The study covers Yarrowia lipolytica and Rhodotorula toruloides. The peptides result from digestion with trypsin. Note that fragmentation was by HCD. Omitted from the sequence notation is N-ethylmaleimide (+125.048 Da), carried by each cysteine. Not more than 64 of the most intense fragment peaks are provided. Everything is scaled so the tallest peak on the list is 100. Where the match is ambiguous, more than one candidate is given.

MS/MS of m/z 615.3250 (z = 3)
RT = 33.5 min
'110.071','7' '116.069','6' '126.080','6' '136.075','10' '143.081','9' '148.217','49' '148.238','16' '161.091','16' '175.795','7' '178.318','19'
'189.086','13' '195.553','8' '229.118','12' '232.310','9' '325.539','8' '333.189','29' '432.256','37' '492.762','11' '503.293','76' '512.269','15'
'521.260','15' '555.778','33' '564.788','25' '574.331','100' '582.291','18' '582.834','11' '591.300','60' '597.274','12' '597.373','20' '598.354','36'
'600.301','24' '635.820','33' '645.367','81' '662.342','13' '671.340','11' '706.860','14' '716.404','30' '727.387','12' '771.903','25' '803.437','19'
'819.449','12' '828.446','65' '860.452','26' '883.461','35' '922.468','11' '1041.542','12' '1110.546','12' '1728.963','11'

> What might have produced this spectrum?
STLARPAGETGSAAAAVASR
Match probability: 0.99
Lower-ranked matches: -

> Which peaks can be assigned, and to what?
143.081 [internal AA]; 161.091 [a2]; 189.086 [b2]; 333.189 [y3]; 432.256 [y4]; 492.762 [b10^2+]; 503.293 [y5]; 512.269 [b11-H2O^2+]; 555.778 [b12-H2O^2+]; 564.788 [b12^2+]; 574.331 [y6]; 591.300 [b13-H2O^2+]; 600.301 [b13^2+]; 635.820 [b14^2+]; 645.367 [y7]; 662.342 [b15-H2O^2+]; 671.340 [b15^2+]; 706.860 [b16^2+]; 716.404 [y8]; 727.387 [y16-H2O^2+]; 771.903 [y17^2+]; 803.437 [y9]; 819.449 [y18-H2O^2+]; 828.446 [y18^2+]; 860.452 [y10]; 883.461 [b9]; 1041.542 [b11]; 1110.546 [b12-H2O]

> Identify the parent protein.
Uncharacterized protein (AAT19DRAFT_9779, A0A2T0A0Y8, Rhodotorula toruloides), residues 15 to 34.

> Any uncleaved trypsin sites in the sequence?
None present.

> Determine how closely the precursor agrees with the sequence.
Theory gives m/z 615.3255; the error is then -0.9 ppm.

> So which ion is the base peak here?
The signal at m/z 574.331 corresponds to y6, namely the last 6 residues (AAVASR), charge 1+.